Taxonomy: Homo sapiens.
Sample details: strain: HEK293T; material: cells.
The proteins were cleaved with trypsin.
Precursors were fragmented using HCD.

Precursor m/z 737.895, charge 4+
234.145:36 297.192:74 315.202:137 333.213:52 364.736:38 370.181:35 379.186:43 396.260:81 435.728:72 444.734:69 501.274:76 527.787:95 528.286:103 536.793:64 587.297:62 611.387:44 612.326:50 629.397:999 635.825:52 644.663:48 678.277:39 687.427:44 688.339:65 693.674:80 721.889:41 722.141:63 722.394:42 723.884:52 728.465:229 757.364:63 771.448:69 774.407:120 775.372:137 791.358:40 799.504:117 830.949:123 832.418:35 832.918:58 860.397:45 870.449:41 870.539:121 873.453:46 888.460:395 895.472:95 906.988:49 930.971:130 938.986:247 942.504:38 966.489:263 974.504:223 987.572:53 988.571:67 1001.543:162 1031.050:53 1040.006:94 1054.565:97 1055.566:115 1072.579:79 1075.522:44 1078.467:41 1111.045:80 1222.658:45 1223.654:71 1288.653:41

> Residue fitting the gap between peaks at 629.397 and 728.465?
Observed difference: 99.068. Matching residue: valine (V). Residue mass: 99.068.

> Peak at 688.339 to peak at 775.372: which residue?
A residue mass of 87.032, that of serine (S), matches the observed gap of 87.033.

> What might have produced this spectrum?
- KAGC(cam)AVTSLLASELTKDDAM(ox)AAVPAKVSK | very strong, 99%

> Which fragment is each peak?
y2 (234.145), int. PAK (297.192), y6++ (315.202), y3 (333.213), y7++ (364.736), b8-H2O++ (379.186), int. VPAK (396.260), b9-H2O++ (435.728), b9++ (444.734), b10++ (501.274), b11-H2O++ (527.787), b11-H2O++ isotope (528.286), b11++ (536.793), b6 (587.297), y6-H2O (611.387), y6 (629.397), b13-H2O++ (635.825), b19+++ (644.663), b7 (688.339), b20+++ (693.674), parent-CH4SO++++ (721.889), parent-CH4SO++++ isotope (722.141), parent-CH4SO++++ 2nd isotope (722.394), y14++ (723.884), y7 (728.465), b8-H2O (757.364), y15++ (774.407), b8 (775.372), y8 (799.504), y16++ (830.949), b9-H2O (870.449), y9 (870.539), b17++ (873.453), b9 (888.460), y17++ (895.472), y18-CH4SO++ (906.988), b18++ (930.971), y18++ (938.986), y19-CH4SO++ (942.504), b19++ (966.489), y19++ (974.504), b10 (1001.543), y20++ (1031.050), b20++ (1040.006), b11-H2O (1054.565), b11-H2O isotope (1055.566), b11 (1072.579), b21++ (1075.522), b22++ (1111.045), y24-NH3++ (1222.658), b13 (1288.653)